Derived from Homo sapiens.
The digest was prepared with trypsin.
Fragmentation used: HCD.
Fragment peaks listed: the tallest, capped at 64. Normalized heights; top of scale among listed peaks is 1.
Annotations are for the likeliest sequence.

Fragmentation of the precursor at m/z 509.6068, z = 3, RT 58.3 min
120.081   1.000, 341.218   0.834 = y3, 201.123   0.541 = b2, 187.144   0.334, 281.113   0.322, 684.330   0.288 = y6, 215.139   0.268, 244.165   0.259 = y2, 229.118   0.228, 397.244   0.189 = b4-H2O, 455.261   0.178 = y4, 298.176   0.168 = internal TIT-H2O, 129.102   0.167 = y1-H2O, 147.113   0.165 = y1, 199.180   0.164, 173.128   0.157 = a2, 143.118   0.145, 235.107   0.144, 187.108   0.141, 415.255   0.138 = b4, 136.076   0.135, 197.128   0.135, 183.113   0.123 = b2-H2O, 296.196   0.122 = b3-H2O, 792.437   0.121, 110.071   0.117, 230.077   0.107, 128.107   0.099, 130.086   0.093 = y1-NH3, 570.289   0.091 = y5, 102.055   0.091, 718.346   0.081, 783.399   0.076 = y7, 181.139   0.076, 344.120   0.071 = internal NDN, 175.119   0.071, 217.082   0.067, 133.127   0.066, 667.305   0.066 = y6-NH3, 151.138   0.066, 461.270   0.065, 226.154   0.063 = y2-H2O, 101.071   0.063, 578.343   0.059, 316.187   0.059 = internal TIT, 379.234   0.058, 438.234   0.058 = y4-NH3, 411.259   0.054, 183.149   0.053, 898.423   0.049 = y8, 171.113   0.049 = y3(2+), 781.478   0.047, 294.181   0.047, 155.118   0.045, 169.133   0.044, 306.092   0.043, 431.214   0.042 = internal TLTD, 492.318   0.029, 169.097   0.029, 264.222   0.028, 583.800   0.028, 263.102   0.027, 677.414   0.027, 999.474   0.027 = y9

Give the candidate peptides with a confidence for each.
1) VTITLTDVNDNPPK	99%

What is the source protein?
Cadherin-11 (CDH11, P55287), residues 254 to 267.

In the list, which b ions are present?
b2 and b4.

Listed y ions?
y1, y2, y3, y4, y5, y6, y7, y8 and y9.